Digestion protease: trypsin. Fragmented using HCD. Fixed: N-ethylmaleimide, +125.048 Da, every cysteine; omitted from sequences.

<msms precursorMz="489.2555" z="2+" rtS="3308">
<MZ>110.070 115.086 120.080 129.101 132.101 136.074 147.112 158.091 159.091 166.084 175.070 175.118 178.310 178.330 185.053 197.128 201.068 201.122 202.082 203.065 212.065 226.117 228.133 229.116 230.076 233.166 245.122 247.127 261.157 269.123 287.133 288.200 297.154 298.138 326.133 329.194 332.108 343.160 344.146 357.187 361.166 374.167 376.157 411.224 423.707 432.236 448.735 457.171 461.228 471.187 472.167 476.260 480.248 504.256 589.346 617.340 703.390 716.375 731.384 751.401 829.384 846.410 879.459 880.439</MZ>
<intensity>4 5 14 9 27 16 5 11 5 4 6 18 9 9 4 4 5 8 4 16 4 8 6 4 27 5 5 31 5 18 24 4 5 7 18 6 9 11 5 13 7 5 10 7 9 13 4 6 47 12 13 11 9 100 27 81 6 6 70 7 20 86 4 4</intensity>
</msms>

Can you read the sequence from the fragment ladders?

From precursor m/z 489.2555 and charge 2+, the neutral mass comes to 976.496 Da.

Take water plus a proton (19.018) as the start and read the y series from the C-terminus:
y1 132.101: +113.083 = L/I
y2 247.127: +115.026 = D
y3 361.166: +114.039 = N
The gap from the last y ion to the whole peptide (MH+) is 616.34, which corresponds to a gap, left open

From a start of one proton (1.007), the b ions read from the N-terminal end:
b ion 357.187: +356.180 = a gap, left open
b ion 504.256: +147.069 = F
b ion 617.340: +113.084 = L/I
b ion 731.384: +114.044 = N
b ion 846.410: +115.026 = D
Subtracting water and the last b ion from MH+: 113.08 = L/I

From these steps alone: [356.180 Da]FLNDL. Any L could be I.

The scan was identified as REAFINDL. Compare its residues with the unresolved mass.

The gap of 356.180 is REA, calculated 356.181.
Calculated mass 976.498 Da; observed 976.496 Da.

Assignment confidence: 0.98
Matched peaks: 132.101 (y1), 247.127 (y2), 361.166 (y3), 357.187 (b3), 504.256 (b4), 617.340 (b5), 731.384 (b6), 846.410 (b7), 423.707 (b7^2), 229.116 (y2-18), 343.160 (y3-18), 344.146 (y3-17), 269.123 (b2-17), 829.384 (b7-17), 329.194 (a3), 476.260 (a4), 589.346 (a5), 703.390 (a6), 480.248 (prec-18^2), 202.082 (ND-28 internal), 228.133 (IN internal), 230.076 (ND internal), 233.166 (FI-28 internal), 261.157 (FI internal), 120.080 (imm(F))